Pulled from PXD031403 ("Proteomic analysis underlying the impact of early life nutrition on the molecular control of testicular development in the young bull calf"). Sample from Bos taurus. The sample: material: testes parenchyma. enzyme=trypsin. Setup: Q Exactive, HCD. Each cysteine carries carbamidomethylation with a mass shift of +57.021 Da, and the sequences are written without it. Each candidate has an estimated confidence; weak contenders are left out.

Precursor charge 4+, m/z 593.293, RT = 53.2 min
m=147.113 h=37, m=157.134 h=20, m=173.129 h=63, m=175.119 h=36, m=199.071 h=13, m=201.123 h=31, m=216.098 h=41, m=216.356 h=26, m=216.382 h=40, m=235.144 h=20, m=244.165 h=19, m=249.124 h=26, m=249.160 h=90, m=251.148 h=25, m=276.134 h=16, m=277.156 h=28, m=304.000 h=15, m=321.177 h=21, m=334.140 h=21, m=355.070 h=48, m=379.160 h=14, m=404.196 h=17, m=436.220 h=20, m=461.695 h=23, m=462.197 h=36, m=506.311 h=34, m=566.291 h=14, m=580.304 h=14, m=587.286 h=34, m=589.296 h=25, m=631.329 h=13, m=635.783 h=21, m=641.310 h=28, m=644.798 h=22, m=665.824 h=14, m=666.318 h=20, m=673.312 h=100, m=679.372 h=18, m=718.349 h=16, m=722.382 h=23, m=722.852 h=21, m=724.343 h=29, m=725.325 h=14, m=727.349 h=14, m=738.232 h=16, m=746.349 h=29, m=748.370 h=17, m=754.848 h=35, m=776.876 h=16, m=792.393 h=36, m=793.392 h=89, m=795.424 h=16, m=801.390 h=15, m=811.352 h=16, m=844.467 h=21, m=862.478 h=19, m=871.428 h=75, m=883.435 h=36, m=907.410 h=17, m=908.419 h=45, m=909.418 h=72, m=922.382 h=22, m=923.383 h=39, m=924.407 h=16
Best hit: ALLHAPTGTYGDGQEHSISM(ox)IR [0.90]
Formula: C101H160N30O34S | Theoretical neutral mass: 2369.1434 Da | Explained intensity: 21% | Backbone bonds with an ion: 7 of 21 | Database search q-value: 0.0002 | Protein match: Basement membrane-specific heparan sulfate proteoglycan core protein (LAMA1, F1MEG3) | Observed mass: 2369.143 Da | Order taken from the database: A1-A5, P6-T9, G13-H16, S17-I21
Peak annotations:
m=147.113 h=37 "unknown", m=157.134 h=20 "a2", m=173.129 h=63 "unknown", m=175.119 h=36 "y1", m=199.071 h=13 "unknown", m=201.123 h=31 "unknown", m=216.098 h=41 "unknown", m=216.356 h=26 "unknown", m=216.382 h=40 "unknown", m=235.144 h=20 "unknown", m=244.165 h=19 "unknown", m=249.124 h=26 "unknown", m=249.160 h=90 "unknown", m=251.148 h=25 "unknown", m=276.134 h=16 "unknown", m=277.156 h=28 "unknown", m=304.000 h=15 "unknown", m=321.177 h=21 "unknown", m=334.140 h=21 "unknown", m=355.070 h=48 "unknown", m=379.160 h=14 "unknown", m=404.196 h=17 "unknown", m=436.220 h=20 "unknown", m=461.695 h=23 "unknown", m=462.197 h=36 "unknown", m=506.311 h=34 "b5", m=566.291 h=14 "unknown", m=580.304 h=14 "unknown", m=587.286 h=34 "y10++", m=589.296 h=25 "unknown", m=631.329 h=13 "unknown", m=635.783 h=21 "unknown", m=641.310 h=28 "y12-CH4SO++", m=644.798 h=22 "y11++", m=665.824 h=14 "unknown", m=666.318 h=20 "unknown", m=673.312 h=100 "y12++", m=679.372 h=18 "unknown", m=718.349 h=16 "unknown", m=722.382 h=23 "y6", m=722.852 h=21 "unknown", m=724.343 h=29 "unknown", m=725.325 h=14 "unknown", m=727.349 h=14 "unknown", m=738.232 h=16 "unknown", m=746.349 h=29 "unknown", m=748.370 h=17 "unknown", m=754.848 h=35 "y13++", m=776.876 h=16 "unknown", m=792.393 h=36 "unknown", m=793.392 h=89 "unknown", m=795.424 h=16 "unknown", m=801.390 h=15 "unknown", m=811.352 h=16 "unknown", m=844.467 h=21 "b9-H2O", m=862.478 h=19 "b9", m=871.428 h=75 "unknown", m=883.435 h=36 "unknown", m=907.410 h=17 "unknown", m=908.419 h=45 "unknown", m=909.418 h=72 "unknown", m=922.382 h=22 "unknown", m=923.383 h=39 "unknown", m=924.407 h=16 "y17-NH3++"